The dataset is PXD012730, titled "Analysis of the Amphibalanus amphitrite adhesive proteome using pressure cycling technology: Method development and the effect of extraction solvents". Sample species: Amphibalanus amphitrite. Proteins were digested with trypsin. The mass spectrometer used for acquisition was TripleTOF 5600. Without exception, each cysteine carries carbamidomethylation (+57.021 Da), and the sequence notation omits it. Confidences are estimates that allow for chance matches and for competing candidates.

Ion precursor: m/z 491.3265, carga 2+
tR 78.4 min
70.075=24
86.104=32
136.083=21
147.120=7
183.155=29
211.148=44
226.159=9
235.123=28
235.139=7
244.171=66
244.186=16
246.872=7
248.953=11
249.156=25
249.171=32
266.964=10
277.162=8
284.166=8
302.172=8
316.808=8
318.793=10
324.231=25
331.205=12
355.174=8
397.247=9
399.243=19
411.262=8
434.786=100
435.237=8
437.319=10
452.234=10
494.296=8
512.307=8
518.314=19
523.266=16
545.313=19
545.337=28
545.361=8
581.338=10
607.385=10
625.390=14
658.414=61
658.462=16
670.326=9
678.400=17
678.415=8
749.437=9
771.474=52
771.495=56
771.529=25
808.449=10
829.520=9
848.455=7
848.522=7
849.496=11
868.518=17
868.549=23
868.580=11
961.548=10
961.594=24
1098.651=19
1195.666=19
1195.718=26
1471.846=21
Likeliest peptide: LPLLSTLPK, confident, 99%
Elemental formula: C47H84N10O12
Calculated mass: 980.6270 Da
Share of listed intensity explained: 42%
From protein: Alpha-2-macroglobulin bait region domain-containing protein (FJT64_024676, A0A6A4W9W6)
Residues: 58-66
Protein's organism: Amphibalanus amphitrite
Measured neutral mass: 980.638 Da
Interpreted peaks: 147.120 [y1] | 183.155 [a2] | 211.148 [b2] | 226.159 [y2-H2O] | 244.171 [y2] | 284.166 [int. LST-H2O] | 302.172 [int. LST] | 324.231 [b3] | 411.262 [int. PLLS] | 434.786 [y8++] | 437.319 [b4] | 512.307 [int. PLLST] | 545.337 [y5] | 607.385 [b6-H2O] | 625.390 [b6] | 658.414 [y6] | 771.495 [y7] | 868.549 [y8]